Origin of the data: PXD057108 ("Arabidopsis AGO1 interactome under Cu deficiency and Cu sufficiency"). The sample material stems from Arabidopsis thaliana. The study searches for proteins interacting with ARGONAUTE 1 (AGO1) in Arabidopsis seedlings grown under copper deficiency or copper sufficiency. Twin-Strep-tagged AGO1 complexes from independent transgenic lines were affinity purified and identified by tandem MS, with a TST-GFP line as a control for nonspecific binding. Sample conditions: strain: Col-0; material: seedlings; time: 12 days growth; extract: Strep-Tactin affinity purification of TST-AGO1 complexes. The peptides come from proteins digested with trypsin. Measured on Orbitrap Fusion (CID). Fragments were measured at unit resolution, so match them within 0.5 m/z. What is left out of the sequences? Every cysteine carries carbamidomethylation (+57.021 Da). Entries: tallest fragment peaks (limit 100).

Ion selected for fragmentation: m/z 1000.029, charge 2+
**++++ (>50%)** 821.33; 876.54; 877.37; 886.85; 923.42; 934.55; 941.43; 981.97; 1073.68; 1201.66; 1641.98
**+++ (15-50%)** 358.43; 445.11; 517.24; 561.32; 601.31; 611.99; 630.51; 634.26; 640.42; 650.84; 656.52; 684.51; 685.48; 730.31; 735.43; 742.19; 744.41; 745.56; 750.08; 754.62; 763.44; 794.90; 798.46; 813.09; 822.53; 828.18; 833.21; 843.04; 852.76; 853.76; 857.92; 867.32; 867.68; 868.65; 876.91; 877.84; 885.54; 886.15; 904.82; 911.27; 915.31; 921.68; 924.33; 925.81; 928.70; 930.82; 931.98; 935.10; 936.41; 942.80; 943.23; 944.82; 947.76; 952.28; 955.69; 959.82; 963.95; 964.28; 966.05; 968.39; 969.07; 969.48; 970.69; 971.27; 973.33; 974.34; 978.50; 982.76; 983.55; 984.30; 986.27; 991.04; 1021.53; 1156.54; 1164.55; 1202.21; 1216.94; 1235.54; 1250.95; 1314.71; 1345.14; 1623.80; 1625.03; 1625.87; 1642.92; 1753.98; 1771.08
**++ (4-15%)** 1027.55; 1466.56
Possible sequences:
- TQQPTEIKTEVNLGTSPR [99%]
Molecular formula: C84H143N25O31
Share of listed intensity explained: 18%
Backbone bonds with an ion: 10 of 17
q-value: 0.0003
Precursor neutral mass: 1998.043 Da
Annotation: {"821.33": "y(15)²⁺ or b(15)²⁺", "1201.66": "y(11)", "1641.98": "y(15)", "1073.68": "y(10)", "517.24": "y(5)", "358.43": "b(3)", "744.41": "y(7)", "798.46": "b(7)", "991.04": "p-H2O²⁺", "685.48": "b(6)", "885.54": "y(16)²⁺", "1642.92": "y(15) iso1", "1156.54": "b(10)", "1314.71": "y(12)", "630.51": "y(6)", "1623.80": "b(15)-NH3 or y(15)-H2O", "1027.55": "b(9)"}